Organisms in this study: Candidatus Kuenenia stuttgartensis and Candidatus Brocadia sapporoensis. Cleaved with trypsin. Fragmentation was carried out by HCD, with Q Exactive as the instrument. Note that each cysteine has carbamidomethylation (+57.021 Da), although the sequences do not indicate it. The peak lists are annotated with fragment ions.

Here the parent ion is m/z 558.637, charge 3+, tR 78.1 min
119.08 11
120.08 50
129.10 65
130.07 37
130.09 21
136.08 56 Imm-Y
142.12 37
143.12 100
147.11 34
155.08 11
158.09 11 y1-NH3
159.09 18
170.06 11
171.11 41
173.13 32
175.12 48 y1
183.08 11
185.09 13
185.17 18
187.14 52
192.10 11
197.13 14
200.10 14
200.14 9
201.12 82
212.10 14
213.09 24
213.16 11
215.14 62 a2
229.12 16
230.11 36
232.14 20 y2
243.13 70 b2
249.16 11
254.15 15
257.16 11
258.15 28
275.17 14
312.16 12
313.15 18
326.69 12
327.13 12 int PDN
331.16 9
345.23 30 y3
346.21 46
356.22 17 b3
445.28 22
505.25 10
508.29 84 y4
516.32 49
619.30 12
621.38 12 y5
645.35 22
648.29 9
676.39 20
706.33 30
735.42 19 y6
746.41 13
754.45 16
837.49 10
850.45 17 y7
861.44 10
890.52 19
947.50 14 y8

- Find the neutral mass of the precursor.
  Result 1672.889 Da; calc: (m/z − 1.00728) × 3.

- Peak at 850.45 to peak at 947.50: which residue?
  The gap equals 97.05 and corresponds to proline (P), which has a residue mass of 97.05.

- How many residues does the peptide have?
  Length: 15 residues.

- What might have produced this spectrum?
  LEIVNTGPDNIYLGR
Assignment confidence: 0.99
Runners-up: none found

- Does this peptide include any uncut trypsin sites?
  No, none.

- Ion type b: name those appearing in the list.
  b2 and b3.

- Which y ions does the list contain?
  y1, y2, y3, y4, y5, y6, y7 and y8.